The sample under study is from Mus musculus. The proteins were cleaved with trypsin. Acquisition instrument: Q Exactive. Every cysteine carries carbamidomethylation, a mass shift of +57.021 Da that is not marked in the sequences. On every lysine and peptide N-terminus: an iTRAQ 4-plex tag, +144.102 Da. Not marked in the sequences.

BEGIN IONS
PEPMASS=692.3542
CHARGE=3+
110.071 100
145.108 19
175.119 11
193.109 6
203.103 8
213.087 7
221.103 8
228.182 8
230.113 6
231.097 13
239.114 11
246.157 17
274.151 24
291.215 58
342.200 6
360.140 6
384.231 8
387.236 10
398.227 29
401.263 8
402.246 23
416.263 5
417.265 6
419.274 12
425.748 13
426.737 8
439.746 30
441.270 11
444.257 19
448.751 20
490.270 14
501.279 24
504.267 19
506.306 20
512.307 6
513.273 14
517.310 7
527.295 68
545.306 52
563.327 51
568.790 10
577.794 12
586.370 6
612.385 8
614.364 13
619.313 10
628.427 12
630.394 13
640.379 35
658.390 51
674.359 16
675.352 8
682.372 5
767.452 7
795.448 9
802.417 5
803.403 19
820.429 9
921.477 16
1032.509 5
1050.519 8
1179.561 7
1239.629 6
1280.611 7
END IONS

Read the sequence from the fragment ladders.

The precursor has m/z 692.3542 and charge 3+, which gives a neutral mass of 2074.041 Da.

Here is the y series, read from the C-terminus and starting from water plus a proton (19.018):
y1 291.215: +272.197 = K(+144.10)
y2 419.274: +128.059 = Q
y3 506.306: +87.032 = S
y4 563.327: +57.021 = G
y6 820.429: +257.102 = a gap that fits A + W, or C(+57.02) + P, or E + Q (order open)
y7 921.477: +101.048 = T
y8 1050.519: +129.042 = E
y9 1179.561: +129.042 = E
y10 1280.611: +101.050 = T
End of the y ladder to MH+: 794.44 = residues left unassigned

b ladder (N-terminus first), start = proton (1.007):
b1 274.151: +273.144 = E with the terminal +144.10
b2 387.236: +113.085 = L/I
b3 444.257: +57.021 = G
b4 545.306: +101.049 = T
b5 658.390: +113.084 = L/I
b6 795.448: +137.058 = H

Sequence with mass gaps: ELGTLHTEET[257.102]GSQK. Leu and Ile weigh the same, so both are written L.

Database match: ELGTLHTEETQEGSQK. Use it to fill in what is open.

- QE: calculated 257.101, observed 257.102
Peptide mass: 2074.042 Da (calculated).

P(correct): 0.99
Explained peaks: imm. H = 110.071, intact tag = 145.108, internal TE-CO = 203.103, internal TE-H2O = 213.087, internal HT-H2O = 221.103, internal TQ = 230.113, internal TE = 231.097, internal HT = 239.114, a1 = 246.157, b1 = 274.151, y1 = 291.215, internal TEE = 360.140, b2 = 387.236, b6 2+ = 398.227, y2-H2O = 401.263, y2-NH3 = 402.246, a3 = 416.263, y2 = 419.274, b7-H2O 2+ = 439.746, b3 = 444.257, b7 2+ = 448.751, b8-H2O 2+ = 504.267, y3 = 506.306, b8 2+ = 513.273, a4 = 517.310, b4-H2O = 527.295, b4 = 545.306, y4 = 563.327, b9-H2O 2+ = 568.790, b9 2+ = 577.794, b10-H2O 2+ = 619.313, a5 = 630.394, b5-H2O = 640.379, b5 = 658.390, y5-H2O = 674.359, a6 = 767.452, b6 = 795.448, y6-H2O = 802.417, y6-NH3 = 803.403, y6 = 820.429, y7 = 921.477, y8-H2O = 1032.509, y8 = 1050.519, y9 = 1179.561, y10 = 1280.611